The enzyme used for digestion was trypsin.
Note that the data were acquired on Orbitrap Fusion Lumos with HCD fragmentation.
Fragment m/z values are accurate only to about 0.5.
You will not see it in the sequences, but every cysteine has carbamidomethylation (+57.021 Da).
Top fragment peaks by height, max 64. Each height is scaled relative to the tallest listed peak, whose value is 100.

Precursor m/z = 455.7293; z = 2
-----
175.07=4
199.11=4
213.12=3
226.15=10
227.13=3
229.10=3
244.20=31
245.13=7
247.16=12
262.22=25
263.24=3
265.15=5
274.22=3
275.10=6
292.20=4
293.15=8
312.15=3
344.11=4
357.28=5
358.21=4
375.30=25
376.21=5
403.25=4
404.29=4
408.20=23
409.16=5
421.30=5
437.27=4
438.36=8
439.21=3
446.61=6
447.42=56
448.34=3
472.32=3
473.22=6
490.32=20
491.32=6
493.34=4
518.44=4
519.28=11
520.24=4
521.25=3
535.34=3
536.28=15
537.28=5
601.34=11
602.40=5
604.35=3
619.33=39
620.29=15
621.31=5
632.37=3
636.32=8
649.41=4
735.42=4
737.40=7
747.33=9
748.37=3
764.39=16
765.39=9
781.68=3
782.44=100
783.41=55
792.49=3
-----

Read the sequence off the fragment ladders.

With a charge of 2+, the precursor at m/z 455.7293 amounts to 909.444 Da as a neutral molecule.

y series (read from the C-terminus; start 19.018, water plus a proton):
y2 262.22: +243.20 = a gap that may be D + K/Q, or E + N, or G + W, or R + S (this step gives no order)
y3 375.30: +113.08 = L/I
y4 490.32: +115.02 = D
y5 619.33: +129.01 = E
y6 782.44: +163.11 = Y
Interval from the last y ion to the full peptide (MH+): 128.01 = K/Q

Start at 1.007 (a proton) and follow the b series from the N-terminus:
b2 292.20: +291.19 = a gap that may be C(+57.02) + M, or K/Q + Y (this step gives no order)
b3 421.30: +129.10 = E
b4 536.28: +114.98 = D
b5 649.41: +113.13 = L/I
b6 764.39: +114.98 = D
Taking water and the last b ion from MH+ leaves 128.05 = K/Q

Result: KYEDLDK, 909.444 Da (calculated). The steps do not tell L from I or K from Q, so the letters chosen there are not shown by the ladders.

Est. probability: 99%
Annotation:
y2-H2O	244.20
y2	262.22
b2-H2O	274.22
b2-NH3	275.10
b2	292.20
y3-H2O	357.28
y3	375.30
y3 13C	376.21
b3-H2O	403.25
b3	421.30
y4-H2O	472.32
y4	490.32
y4 13C	491.32
b4-NH3	519.28
b4-NH3 13C	520.24
b4	536.28
b4 13C	537.28
y5-H2O	601.34
y5	619.33
y5 13C	620.29
b5-NH3	632.37
b5	649.41
b6-NH3	747.33
b6-NH3 13C	748.37
b6	764.39
y6	782.44
y6 13C	783.41